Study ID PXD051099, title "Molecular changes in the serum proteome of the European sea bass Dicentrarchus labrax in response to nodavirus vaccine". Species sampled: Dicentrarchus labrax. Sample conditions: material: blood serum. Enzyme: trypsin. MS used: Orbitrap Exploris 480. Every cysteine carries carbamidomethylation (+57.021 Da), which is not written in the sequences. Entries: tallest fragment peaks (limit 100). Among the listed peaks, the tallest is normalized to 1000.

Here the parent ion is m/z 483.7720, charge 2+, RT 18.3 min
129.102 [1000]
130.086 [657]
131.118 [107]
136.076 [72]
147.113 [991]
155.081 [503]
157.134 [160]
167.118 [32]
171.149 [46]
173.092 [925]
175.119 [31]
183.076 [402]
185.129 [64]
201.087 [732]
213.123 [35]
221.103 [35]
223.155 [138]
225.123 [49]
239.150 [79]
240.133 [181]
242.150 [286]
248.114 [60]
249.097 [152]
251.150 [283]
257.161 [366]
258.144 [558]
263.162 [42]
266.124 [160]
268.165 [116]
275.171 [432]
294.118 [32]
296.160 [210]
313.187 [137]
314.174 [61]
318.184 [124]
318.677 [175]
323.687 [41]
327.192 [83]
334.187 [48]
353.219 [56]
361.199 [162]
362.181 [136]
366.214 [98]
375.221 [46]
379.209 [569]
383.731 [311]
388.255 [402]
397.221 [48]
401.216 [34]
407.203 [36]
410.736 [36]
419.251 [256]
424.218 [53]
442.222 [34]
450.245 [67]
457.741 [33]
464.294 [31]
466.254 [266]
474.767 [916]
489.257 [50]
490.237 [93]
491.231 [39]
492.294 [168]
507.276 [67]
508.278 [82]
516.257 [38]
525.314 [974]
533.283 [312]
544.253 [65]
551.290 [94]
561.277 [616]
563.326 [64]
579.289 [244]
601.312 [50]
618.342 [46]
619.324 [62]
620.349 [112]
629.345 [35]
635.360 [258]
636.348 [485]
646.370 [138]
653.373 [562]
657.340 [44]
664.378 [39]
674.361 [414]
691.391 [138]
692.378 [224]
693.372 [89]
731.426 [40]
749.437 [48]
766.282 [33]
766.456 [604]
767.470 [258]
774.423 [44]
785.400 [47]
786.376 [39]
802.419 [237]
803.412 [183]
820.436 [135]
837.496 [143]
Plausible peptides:
1. EALQHIQK | very high, 99%
Modifications: none
Elemental formula: C42H71N13O13
Backbone bonds with an ion: 7 of 7
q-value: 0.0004
Source protein: Biotinidase (A0A8C4ELY3)
Protein positions: 70-77
Cleavage: one end was not made by the enzyme
Fragment ions:
- y(1), 147.11
- y(2), 275.17
- y(3), 388.26
- y(4), 525.31
- y(4)++, 263.16
- y(5), 653.37
- y(5)++, 327.19
- y(6), 766.46
- y(6)++, 383.73
- y(7), 837.50
- y(7)++, 419.25
- b(2), 201.09
- b(3), 314.17
- b(5), 579.29
- b(6), 692.38
- b(7), 820.44
- y(1)-H2O, 129.10
- y(1)-NH3, 130.09
- y(2)-H2O, 257.16
- y(2)-NH3, 258.14
- y(5)-NH3, 636.35
- y(5)-NH3++, 318.68
- y(6)-NH3, 749.44
- y(6)-NH3++, 375.22
- y(7)-NH3++, 410.74
- b(2)-H2O, 183.08
- b(3)-H2O, 296.16
- b(4)-H2O, 424.22
- b(5)-H2O, 561.28
- b(6)-H2O, 674.36
- b(7)-H2O, 802.42
- b(7)-NH3, 803.41
- a(2), 173.09
- a(5), 551.29
- a(6), 664.38
- p-H2O++, 474.77
- int(AL-CO), 157.13
- int(AL), 185.13
- int(HI-CO), 223.16
- int(LQ), 242.15
- int(HI), 251.15
- int(QH), 266.12
- int(ALQ), 313.19
- int(LQH), 379.21
- int(ALQH), 450.25
- int(LQHI), 492.29